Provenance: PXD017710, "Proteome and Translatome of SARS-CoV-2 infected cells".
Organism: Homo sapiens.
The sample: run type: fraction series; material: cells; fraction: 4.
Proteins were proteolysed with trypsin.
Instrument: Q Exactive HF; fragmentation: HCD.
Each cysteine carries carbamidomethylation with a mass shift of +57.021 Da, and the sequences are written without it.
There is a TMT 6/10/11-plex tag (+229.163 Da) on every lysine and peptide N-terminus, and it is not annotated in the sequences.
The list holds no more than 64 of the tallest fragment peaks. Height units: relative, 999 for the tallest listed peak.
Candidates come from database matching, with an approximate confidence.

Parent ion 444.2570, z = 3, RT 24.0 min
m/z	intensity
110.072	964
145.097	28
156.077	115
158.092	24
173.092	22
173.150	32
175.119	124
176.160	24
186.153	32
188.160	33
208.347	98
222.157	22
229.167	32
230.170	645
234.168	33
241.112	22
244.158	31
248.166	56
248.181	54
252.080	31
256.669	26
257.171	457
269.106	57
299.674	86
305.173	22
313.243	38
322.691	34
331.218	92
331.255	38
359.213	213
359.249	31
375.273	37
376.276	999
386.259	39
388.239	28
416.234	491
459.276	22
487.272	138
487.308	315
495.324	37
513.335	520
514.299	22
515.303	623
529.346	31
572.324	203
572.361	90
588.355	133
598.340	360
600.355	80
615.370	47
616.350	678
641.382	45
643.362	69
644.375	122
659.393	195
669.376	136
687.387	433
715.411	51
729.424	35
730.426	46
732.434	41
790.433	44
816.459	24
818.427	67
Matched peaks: 376.276 [y1], 110.072 [imm H], 616.350 [b4], 230.170 [cleaved tag], 515.303 [b3], 513.335 [y2], 416.234 [b2], 257.171 [y2²⁺], 687.387 [b5], 598.340 [b4-H2O], 487.308 [a3], 359.213 [b1], 659.393 [a5], 669.376 [b5-H2O], 588.355 [a4], 644.375 [y3], 331.218 [a1], 818.427 [b6], 269.106 [internal MH], 715.411 [y4], 790.433 [a6], 495.324 [y2-H2O], 322.691 [y3²⁺], 359.249 [y1-NH3], 145.097 [internal TA-CO], 388.239 [a2], 816.459 [y5], 173.092 [internal TA], 241.112 [internal MH-CO]
Best hit: EGVTAMHK 0.99
Calculated monoisotopic mass: 1329.7481 Da
Residues whose order the peaks leave open: none